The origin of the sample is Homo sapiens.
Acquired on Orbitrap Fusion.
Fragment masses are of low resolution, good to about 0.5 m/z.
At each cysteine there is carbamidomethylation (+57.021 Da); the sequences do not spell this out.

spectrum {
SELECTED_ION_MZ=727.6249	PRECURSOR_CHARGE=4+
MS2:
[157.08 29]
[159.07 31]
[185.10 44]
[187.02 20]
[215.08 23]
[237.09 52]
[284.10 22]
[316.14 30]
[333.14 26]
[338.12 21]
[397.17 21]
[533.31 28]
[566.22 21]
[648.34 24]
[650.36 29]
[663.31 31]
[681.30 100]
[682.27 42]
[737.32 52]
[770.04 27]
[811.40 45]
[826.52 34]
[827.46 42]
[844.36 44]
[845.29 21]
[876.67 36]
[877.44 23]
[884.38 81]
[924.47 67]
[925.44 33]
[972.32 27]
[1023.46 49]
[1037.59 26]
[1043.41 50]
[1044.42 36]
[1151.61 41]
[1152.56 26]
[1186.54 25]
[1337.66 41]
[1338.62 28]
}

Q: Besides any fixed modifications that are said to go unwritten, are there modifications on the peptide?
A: Yep: a heavy SILAC label on K21 and a heavy SILAC label on K24.

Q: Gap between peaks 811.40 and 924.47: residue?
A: gap=113.07; residue=leucine or isoleucine (L/I); residue mass=113.08

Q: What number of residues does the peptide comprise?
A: 24 residues long.

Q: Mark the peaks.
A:
  284.10 y2
  397.17 y3
  533.31 y4
  648.34 y5
  811.40 y6
  924.47 y7
  1037.59 y8
  1151.61 y9
  1337.66 y10
  876.67 y14++
  237.09 b2
  338.12 b3
  566.22 b5
  681.30 b6
  844.36 b7
  972.32 b8
  1043.41 b9
  663.31 b6-H2O
  159.07 imm W
  682.27 b6 iso1
  845.29 b7 iso1
  925.44 y7 iso1
  1044.42 b9 iso1
  1152.56 y9 iso1
  1338.62 y10 iso1

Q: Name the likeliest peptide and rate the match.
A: VHTVEDYQAIVDAEWNILYDK[Label:13C(6)15N(2)]LEK[Label:13C(6)15N(2)]
Estimated confidence: high, 99%
Other contenders: none close

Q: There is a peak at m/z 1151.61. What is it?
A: The signal at m/z 1151.61 corresponds to y9, namely the last 9 residues (NILYDKLEK), charge 1+.

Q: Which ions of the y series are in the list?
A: y2, y3, y4, y5, y6, y7, y8, y9, y10 and y14.

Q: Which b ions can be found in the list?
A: b2, b3, b5, b6, b7, b8 and b9.

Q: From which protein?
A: T-complex protein 1 subunit eta (CCT7, Q99832), residues 257 to 280.